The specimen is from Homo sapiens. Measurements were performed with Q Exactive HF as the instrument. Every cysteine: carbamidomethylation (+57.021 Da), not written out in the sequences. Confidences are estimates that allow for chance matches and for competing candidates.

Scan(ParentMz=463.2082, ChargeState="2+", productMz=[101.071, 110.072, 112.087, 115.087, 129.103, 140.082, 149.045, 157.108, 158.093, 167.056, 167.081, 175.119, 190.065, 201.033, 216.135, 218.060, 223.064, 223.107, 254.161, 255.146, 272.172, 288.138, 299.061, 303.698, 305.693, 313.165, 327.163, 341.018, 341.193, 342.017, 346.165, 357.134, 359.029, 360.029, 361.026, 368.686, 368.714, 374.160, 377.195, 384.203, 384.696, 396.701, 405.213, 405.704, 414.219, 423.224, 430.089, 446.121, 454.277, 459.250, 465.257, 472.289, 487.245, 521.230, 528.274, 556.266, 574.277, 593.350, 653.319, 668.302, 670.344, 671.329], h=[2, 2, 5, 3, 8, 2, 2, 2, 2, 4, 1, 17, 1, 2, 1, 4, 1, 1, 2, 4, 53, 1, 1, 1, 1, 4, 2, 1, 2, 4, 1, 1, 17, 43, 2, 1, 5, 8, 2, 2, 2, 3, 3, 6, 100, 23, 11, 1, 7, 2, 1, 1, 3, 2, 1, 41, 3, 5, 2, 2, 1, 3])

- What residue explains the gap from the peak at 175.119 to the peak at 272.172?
  Subtraction gives 97.053, which matches the residue mass of proline (P) (97.053).

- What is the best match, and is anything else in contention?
  RT[+79.9663]GMQPR
ID confidence: 0.90
Lower-ranked matches: GCRLS[+79.9663]PR, probability 0.05

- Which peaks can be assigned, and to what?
  175.119 [y1], 272.172 [y2], 157.108 [y1-H2O], 158.093 [y1-NH3], 254.161 [y2-H2O], 255.146 [y2-NH3], 671.329 [y6-H3PO4], 556.266 [b5-H3PO4], 653.319 [b6-H3PO4], 327.163 [b6-H3PO4++], 414.219 [parent-H3PO4++], 101.071 [Imm-Q], 112.087 [Imm-R-NH3]

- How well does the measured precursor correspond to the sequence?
  Calculated m/z 463.2073 implies an error of +1.9 ppm.

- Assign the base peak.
  The annotation at m/z 414.219 is parent-H3PO4++, which stands for the whole peptide after loss of phosphoric acid.